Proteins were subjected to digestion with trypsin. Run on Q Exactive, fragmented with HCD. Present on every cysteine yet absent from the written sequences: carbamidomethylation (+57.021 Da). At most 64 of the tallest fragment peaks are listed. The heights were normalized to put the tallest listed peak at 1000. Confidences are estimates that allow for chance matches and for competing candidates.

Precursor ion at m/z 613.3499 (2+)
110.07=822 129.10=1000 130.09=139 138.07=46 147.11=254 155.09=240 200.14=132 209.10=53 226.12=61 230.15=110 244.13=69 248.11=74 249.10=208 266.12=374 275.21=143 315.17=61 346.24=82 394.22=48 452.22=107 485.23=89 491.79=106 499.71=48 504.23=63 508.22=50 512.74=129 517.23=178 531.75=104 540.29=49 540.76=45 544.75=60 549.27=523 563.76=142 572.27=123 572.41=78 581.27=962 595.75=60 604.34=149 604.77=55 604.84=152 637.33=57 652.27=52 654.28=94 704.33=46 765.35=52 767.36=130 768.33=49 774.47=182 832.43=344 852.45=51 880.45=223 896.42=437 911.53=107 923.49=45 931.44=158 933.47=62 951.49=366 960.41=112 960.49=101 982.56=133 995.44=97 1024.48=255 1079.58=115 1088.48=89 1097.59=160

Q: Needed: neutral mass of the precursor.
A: It comes to 1224.685 Da, via (m/z − 1.00728) × 2.

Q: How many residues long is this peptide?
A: Residues: 11.

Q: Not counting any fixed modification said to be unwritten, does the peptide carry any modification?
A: Yep: deamidation on N6.

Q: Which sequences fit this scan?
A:
1. KDAHSN[+0.9840]LLAKK - secure

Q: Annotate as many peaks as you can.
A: {"110.07": "immonium H", "129.10": "y1-18", "130.09": "y1-17", "147.11": "y1", "226.12": "b2-18", "244.13": "b2", "275.21": "y2", "315.17": "b3", "346.24": "y3", "452.22": "b4", "491.79": "y9^2", "540.29": "b10^2", "572.41": "y5", "604.34": "precursor-18^2", "604.84": "precursor-17^2", "654.28": "b6", "767.36": "b7", "774.47": "y7", "852.45": "a8", "880.45": "b8", "911.53": "y8", "923.49": "a9", "933.47": "b9-18", "951.49": "b9", "982.56": "y9", "1079.58": "b10", "1097.59": "y10"}

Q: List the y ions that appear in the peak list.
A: y1, y2, y3, y5, y7, y8, y9 and y10.

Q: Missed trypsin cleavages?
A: Missed after K1 and K10; count 2.